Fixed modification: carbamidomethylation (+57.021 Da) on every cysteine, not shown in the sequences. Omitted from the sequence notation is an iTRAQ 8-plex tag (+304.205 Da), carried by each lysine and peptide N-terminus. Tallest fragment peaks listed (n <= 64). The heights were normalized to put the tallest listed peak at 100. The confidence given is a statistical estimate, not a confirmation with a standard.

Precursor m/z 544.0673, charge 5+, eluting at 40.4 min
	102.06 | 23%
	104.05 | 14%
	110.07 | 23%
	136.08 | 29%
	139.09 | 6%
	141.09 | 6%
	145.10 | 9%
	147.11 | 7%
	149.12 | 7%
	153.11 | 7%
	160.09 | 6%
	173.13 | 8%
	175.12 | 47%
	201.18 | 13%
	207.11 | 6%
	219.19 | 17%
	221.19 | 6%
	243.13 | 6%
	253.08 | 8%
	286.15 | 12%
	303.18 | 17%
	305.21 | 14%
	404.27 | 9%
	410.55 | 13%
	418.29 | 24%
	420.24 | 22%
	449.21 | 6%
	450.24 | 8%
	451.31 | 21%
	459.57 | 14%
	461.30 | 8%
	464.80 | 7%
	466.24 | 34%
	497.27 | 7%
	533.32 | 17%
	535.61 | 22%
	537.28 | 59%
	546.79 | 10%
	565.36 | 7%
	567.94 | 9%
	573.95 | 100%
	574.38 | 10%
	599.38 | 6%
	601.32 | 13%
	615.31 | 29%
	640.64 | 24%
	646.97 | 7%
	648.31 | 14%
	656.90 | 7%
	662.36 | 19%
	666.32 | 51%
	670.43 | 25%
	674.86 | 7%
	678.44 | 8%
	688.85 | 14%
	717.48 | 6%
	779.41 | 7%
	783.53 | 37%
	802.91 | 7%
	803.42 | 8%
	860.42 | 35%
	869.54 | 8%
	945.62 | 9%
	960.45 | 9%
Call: VGIHEHDHFLDDMSLEAYQR [0.99]
Elemental formula: C112[13C]7H178N33[15N]O37S; Theoretical neutral mass: 2715.3018 Da; Precursor error: -0.6 ppm; Bonds covered: 15 of 19; Protein: DUF885 domain-containing protein (C7M84_006195, A0A423TFI1)
Interpreted peaks: b12 3+ = 573.95; y4 = 537.28; y5 = 666.32; y1 = 175.12; b12 2+ = 860.42; y3 = 466.24; b8 2+ = 615.31; Y immonium = 136.08; H immonium = 110.07; E immonium = 102.06; b11 3+ = 535.61; y2 = 303.18; b9 2+ = 688.85; b9 3+ = 459.57; y5-H2O = 648.31; M immonium = 104.05; b8 3+ = 410.55; y2-NH3 = 286.15; b7 2+ = 546.79; b3 = 574.38; b1 = 404.27; b14-H2O 2+ = 960.45; b2 = 461.30; b11 2+ M+1 = 803.42; b11 2+ = 802.91; y6 = 779.41; b10 3+ = 497.27; y3-NH3 = 449.21; internal LE = 243.13

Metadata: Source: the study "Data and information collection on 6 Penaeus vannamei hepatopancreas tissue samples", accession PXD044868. The biological material was derived from Penaeus vannamei. Experimental condition: material: hepatopancreas; treatment: white spot syndrome virus infection; time: 12 h post infection. The enzyme used for digestion was trypsin. What were the spectra measured on? Q Exactive HF.